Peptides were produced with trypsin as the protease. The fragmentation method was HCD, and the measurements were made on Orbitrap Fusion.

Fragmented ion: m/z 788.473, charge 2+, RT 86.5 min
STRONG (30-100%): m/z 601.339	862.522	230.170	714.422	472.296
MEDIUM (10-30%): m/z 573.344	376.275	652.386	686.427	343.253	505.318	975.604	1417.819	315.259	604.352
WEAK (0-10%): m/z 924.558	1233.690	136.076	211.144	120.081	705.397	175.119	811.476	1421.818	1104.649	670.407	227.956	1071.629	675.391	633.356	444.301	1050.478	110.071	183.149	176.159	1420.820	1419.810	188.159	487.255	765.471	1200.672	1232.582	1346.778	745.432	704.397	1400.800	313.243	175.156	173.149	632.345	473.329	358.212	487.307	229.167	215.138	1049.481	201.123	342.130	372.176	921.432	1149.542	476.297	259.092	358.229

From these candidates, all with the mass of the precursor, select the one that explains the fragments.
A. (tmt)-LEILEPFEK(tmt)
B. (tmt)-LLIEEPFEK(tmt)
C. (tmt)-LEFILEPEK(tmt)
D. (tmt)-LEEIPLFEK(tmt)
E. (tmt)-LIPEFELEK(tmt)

Answer: D

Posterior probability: 0.99
Fragment assignments: 120.081 -> imm(F), 183.149 -> int. IP-28, 211.144 -> int. IP, 230.170 -> tag ion, 259.092 -> int. EE, 315.259 -> a1, 343.253 -> b1, 358.212 -> int. PLF, 372.176 -> int. EEI, 376.275 -> y1, 444.301 -> a2, 472.296 -> b2, 487.255 -> int. PLFE, 487.307 -> y2-18, 505.318 -> y2, 573.344 -> a3, 601.339 -> b3, 652.386 -> y3, 686.427 -> a4, 714.422 -> b4, 765.471 -> y4, 811.476 -> b5, 862.522 -> y5, 924.558 -> b6, 975.604 -> y6, 1071.629 -> b7, 1104.649 -> y7, 1200.672 -> b8, 1233.690 -> y8